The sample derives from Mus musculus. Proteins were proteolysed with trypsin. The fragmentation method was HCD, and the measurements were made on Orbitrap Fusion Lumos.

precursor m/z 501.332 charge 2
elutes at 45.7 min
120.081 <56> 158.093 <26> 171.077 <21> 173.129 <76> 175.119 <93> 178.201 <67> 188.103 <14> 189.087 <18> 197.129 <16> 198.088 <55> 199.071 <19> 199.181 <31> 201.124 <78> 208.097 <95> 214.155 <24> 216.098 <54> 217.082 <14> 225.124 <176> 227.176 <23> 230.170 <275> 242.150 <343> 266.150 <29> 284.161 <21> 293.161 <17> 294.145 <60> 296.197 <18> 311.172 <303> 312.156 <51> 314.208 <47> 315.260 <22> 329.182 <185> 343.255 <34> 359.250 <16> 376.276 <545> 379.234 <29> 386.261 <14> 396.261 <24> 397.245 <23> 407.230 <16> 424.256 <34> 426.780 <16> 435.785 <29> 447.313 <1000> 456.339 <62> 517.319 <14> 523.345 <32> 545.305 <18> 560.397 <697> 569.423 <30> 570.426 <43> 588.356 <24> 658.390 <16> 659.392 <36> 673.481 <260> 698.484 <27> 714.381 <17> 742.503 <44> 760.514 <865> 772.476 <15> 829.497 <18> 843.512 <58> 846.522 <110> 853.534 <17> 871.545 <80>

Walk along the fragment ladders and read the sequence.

Taking the precursor at m/z 501.332 with its charge of 2+, we get a neutral mass of 1000.649 Da.

Take water plus a proton (19.018) as the start and read the y series from the C-terminus:
y1 376.276: +357.258 = K(+229.16)
y2 447.313: +71.037 = A
y3 560.397: +113.084 = L/I
y4 673.481: +113.084 = L/I
y5 760.514: +87.033 = S
Last y ion to whole peptide (MH+): 241.14 = a gap (could be L/I + Q, in either order)

b ladder from the N-terminus, baseline proton = 1.007:
b2 242.150: +241.143 = a gap (could be L/I + Q, in either order)
b3 329.182: +87.032 = S

The steps fix [gap 241.143]SLLAK[TMT6plex], where a mass stands for residues that they leave open. Read L as L or I.

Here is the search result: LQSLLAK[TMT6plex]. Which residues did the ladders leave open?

- LQ: calculated 241.143, observed 241.143
Whole peptide: calculated 1000.648 Da, measured 1000.649.

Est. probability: 99%
Interpreted peaks: int(SL-CO) (173.129) | int(QS-CO) (188.103) | int(QS-H2O) (198.088) | int(LL-CO) (199.181) | int(SL) (201.124) | a2+ (214.155) | int(QS) (216.098) | b2-NH3+ (225.124) | int(LL) (227.176) | cleaved tag (230.170) | b2+ (242.150) | int(SLL-H2O) (296.197) | b3-H2O+ (311.172) | b3-NH3+ (312.156) | int(SLL) (314.208) | b3+ (329.182) | y1-NH3+ (359.250) | y1+ (376.276) | b4-H2O+ (424.256) | y6-H2O++ (435.785) | y2+ (447.313) | y3+ (560.397) | y4+ (673.481) | y5-H2O+ (742.503) | y5+ (760.514) | y6-NH3+ (871.545)